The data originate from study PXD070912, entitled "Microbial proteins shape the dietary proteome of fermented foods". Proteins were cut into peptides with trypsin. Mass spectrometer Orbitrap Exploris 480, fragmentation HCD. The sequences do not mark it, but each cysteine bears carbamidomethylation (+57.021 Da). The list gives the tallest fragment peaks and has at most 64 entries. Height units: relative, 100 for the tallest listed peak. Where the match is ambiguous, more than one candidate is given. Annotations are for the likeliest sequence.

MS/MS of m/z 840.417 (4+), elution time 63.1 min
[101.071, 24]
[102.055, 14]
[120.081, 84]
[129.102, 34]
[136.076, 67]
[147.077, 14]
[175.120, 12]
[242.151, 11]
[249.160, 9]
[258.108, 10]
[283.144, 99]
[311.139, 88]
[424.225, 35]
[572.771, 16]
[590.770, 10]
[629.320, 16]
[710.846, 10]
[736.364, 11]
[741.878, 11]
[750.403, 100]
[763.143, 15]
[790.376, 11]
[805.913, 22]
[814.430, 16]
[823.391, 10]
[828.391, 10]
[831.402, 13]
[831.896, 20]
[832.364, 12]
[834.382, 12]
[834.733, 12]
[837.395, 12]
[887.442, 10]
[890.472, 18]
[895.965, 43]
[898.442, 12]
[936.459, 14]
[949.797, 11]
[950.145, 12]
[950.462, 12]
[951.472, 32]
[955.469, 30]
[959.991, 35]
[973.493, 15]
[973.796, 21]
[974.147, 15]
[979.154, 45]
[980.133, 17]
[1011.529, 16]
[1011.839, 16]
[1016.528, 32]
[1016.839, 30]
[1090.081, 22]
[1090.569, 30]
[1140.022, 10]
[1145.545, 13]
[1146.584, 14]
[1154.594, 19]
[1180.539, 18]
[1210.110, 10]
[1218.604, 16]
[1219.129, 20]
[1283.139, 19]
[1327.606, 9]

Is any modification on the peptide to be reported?
None.

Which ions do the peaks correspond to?
101.071: imm Q, 102.055: imm E, 120.081: imm F, 129.102: y1-H2O+, 136.076: imm Y, 242.151: internal LQ, 258.108: internal QE, 283.144: a2+, 311.139: b2+, 424.225: b3+, 629.320: y12-NH3++, 741.878: y14-NH3++, 750.403: y14++, 805.913: y15-NH3++, 814.430: y15++, 887.442: y16-NH3++, 890.472: y9+, 895.965: y16++, 898.442: y23+++, 936.459: y24+++, 951.472: y17-NH3++, 955.469: y25+++, 959.991: y17++, 979.154: y26+++, 1016.528: y18++, 1016.839: y27+++, 1090.081: y19++, 1146.584: y11+, 1154.594: y20++, 1180.539: b10+, 1210.110: y21-NH3++, 1218.604: y21++, 1283.139: y22++, 1327.606: b11+

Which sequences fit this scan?
FYLAGNQEQEFLQYQPQKQQGGTQSQKGK 99%